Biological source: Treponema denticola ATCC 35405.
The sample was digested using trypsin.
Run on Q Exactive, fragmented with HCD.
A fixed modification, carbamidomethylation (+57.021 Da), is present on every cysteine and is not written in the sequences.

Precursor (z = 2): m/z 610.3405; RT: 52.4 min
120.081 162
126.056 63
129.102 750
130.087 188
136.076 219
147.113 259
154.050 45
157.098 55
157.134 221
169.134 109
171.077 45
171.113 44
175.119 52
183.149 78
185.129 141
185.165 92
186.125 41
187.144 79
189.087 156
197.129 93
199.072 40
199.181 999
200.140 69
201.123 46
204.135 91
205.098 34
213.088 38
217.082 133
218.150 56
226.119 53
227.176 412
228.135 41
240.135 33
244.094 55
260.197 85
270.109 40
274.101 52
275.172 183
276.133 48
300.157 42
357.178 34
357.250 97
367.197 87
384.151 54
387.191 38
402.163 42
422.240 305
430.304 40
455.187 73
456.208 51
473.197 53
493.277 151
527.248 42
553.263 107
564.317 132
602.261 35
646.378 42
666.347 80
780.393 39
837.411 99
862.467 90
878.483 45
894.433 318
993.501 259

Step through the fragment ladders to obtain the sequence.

Neutral precursor mass: 1218.666 Da, from m/z 610.3405 at charge 2+.

y series | from C-terminus | start H2O + H+ (19.018):
y1 147.113: +128.095 = K
y2 218.150: +71.037 = A
y3 275.172: +57.022 = G
y4 422.240: +147.068 = F
y5 493.277: +71.037 = A
y6 564.317: +71.040 = A
y8 780.393: +216.076 = a gap (could be D + T, or E + S, in either order)
y9 837.411: +57.018 = G
y10 894.433: +57.022 = G
y11 993.501: +99.068 = V
Delta (MH+ - last y): 226.17 = possibly L/I + L/I

Result: {226.17}VGG{216.076}AAFGAK, incomplete where a mass is shown.

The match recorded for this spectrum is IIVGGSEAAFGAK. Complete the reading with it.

226.17: II, 226.168 by calculation
216.076: SE, 216.075 by calculation
The peptide's calculated mass is 1218.661 Da.

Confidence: almost certain, 99%
Identified fragments:
120.08  immonium F
129.10  y1-H2O
130.09  y1-NH3
147.11  y1
157.10  int VG
189.09  int SE-CO
199.07  int SE-H2O
199.18  a2
200.14  y2-H2O
201.12  y2-NH3
205.10  int FG
217.08  int SE
218.15  y2
227.18  b2
275.17  y3
276.13  int AFG
422.24  y4
493.28  y5
564.32  y6
780.39  y8
837.41  y9
894.43  y10
993.50  y11